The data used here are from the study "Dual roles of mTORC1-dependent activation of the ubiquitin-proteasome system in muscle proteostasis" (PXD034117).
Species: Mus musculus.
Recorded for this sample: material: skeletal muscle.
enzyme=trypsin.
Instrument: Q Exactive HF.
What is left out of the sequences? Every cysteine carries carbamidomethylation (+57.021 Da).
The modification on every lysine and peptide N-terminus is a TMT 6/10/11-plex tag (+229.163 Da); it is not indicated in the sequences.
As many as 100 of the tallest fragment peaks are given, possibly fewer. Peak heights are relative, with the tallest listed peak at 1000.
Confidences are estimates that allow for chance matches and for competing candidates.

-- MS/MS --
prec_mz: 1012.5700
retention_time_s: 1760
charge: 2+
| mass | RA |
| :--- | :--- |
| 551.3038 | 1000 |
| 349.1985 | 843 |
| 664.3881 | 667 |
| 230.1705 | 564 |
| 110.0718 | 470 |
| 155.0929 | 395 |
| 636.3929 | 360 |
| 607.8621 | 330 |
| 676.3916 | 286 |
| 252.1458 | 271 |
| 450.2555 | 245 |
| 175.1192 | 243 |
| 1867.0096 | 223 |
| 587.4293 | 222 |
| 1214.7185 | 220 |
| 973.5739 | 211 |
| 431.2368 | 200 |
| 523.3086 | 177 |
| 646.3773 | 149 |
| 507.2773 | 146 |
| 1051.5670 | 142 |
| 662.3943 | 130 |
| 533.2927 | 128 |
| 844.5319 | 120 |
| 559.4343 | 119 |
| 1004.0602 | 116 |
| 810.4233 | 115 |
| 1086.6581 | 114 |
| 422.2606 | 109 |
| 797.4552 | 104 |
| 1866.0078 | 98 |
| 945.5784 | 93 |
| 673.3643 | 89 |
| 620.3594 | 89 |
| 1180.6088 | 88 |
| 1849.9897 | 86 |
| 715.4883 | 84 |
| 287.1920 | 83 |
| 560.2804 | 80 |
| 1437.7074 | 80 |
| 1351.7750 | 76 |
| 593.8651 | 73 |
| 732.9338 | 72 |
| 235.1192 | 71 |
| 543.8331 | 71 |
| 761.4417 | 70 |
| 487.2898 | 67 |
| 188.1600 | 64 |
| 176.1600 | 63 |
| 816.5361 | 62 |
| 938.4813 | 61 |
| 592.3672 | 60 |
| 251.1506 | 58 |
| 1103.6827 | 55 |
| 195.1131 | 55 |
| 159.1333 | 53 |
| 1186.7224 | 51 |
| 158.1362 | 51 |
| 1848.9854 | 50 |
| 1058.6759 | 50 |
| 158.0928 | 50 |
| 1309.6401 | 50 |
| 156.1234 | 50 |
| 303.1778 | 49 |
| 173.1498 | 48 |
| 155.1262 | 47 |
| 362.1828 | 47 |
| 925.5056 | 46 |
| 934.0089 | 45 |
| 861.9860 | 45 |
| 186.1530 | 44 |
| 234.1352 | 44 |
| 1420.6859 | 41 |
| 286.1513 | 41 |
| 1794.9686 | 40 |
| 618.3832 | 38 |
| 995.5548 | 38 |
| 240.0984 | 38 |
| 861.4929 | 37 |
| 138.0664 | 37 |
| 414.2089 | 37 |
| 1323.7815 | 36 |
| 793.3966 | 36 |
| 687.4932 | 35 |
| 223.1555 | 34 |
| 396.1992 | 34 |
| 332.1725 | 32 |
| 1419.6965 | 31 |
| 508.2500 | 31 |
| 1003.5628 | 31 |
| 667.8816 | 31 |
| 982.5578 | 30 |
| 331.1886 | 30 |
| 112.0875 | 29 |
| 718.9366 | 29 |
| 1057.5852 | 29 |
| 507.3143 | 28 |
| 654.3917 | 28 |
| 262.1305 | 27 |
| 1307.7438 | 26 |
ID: KQEELQHLEQQR
Reliability: very high, 99%
PTMs: only the fixed ones | Molecular formula: C81[13C]8H148N24[15N]2O27 | Bond coverage: 11 of 11 | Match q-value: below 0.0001 | Protein match: Plectin (Plec, Q9QXS1) | Taxon: Mus musculus | Measured neutral mass: 2023.125 Da | Residues whose order the peaks leave open: none
Peak labels:
* 110.0718 = imm(H)
* 112.0875 = imm(R-NH3)
* 158.0928 = y1-NH3
* 175.1192 = y1
* 230.1705 = cleaved tag
* 286.1513 = y2-NH3
* 303.1778 = y2
* 414.2089 = y3-NH3
* 431.2368 = y3
* 508.2500 = internal ELQH
* 559.4343 = a1
* 560.2804 = y4
* 587.4293 = b1
* 607.8621 = b6²⁺
* 667.8816 = b7-NH3²⁺
* 673.3643 = y5
* 676.3916 = b7²⁺
* 687.4932 = a2
* 715.4883 = b2
* 732.9338 = b8²⁺
* 793.3966 = y6-NH3
* 797.4552 = b9²⁺
* 810.4233 = y6
* 816.5361 = a3
* 844.5319 = b3
* 861.4929 = b10²⁺
* 925.5056 = b11²⁺
* 938.4813 = y7
* 945.5784 = a4
* 973.5739 = b4
* 1003.5628 = prec-H2O²⁺
* 1004.0602 = prec-NH3²⁺
* 1051.5670 = y8
* 1086.6581 = b5
* 1180.6088 = y9
* 1186.7224 = a6
* 1214.7185 = b6
* 1309.6401 = y10
* 1323.7815 = a7
* 1351.7750 = b7
* 1419.6965 = y11-H2O
* 1420.6859 = y11-NH3
* 1437.7074 = y11